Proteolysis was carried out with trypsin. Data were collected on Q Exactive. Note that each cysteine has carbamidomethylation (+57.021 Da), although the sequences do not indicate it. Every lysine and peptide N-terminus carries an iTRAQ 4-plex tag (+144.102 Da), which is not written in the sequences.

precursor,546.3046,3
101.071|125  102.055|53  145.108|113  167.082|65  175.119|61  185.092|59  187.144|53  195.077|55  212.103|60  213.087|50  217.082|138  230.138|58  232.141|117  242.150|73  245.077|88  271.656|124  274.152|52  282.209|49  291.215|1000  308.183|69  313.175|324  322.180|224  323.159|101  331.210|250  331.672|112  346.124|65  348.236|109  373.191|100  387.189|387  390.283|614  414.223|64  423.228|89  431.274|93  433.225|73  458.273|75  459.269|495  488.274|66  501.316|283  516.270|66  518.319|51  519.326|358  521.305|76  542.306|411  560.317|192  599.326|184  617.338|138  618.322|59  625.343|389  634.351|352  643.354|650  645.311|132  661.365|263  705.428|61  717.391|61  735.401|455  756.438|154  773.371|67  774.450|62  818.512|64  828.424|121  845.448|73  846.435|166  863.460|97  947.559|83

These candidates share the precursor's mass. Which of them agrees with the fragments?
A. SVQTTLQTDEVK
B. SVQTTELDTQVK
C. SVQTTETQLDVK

The answer is A. b and y ion matches: 12 for A, 7 for B and 7 for C.

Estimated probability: 99%
Peaks accounted for: {"immonium Q": 101.071, "immonium E": 102.055, "tag ion": 145.108, "internal TD": 217.082, "b_1": 232.141, "internal LQ": 242.150, "internal DE": 245.077, "y_1": 291.215, "b_2": 331.210, "internal TDE": 346.124, "y_2": 390.283, "y_6-H2O++": 423.228, "a_3": 431.274, "b_3": 459.269, "y_3-H2O": 501.316, "y_3": 519.326, "b_4-H2O": 542.306, "b_4": 560.317, "y_4": 634.351, "b_5-H2O": 643.354, "b_5": 661.365, "y_5-H2O": 717.391, "y_5": 735.401, "b_6-H2O": 756.438, "b_6": 774.450, "y_6-H2O": 845.448, "y_6-NH3": 846.435, "y_6": 863.460}